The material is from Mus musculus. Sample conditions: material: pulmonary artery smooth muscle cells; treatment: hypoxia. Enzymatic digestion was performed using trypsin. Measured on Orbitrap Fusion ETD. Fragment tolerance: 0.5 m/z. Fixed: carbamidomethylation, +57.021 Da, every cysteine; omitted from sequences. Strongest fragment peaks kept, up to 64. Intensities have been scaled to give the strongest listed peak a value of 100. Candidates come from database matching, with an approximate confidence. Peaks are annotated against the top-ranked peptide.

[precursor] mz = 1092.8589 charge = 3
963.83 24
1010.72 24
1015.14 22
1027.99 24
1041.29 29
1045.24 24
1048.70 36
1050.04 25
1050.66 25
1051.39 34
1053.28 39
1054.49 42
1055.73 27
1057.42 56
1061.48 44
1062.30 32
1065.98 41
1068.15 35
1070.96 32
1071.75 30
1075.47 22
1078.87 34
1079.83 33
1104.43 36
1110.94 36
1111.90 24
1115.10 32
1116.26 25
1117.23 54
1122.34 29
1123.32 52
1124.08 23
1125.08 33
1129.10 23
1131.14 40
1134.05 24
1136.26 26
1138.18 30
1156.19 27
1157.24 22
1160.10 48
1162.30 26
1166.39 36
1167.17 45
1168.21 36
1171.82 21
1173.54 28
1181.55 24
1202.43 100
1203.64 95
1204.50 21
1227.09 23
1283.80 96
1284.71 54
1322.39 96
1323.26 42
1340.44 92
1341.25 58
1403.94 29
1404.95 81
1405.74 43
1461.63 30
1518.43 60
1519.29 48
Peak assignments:
mz,ion
1123.32,y(18)++
1166.39,y(19)++
1173.54,b(19)++
1202.43,y(20)++
1283.80,y(21)++
1340.44,y(22)++
1404.95,y(23)++
1461.63,y(24)++
1518.43,y(25)++
Best candidate: QINLELYASYVYLSMSCYFDRDDVALK
How sure: 0.90
Next best: none
Modified residues: only the fixed ones
Elemental formula: C148H222N34O46S2
Mass error: +0.9 ppm
Bond coverage: 9 of 26
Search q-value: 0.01
From protein: Ferritin heavy chain (Fth1, P09528)
Location: 24-50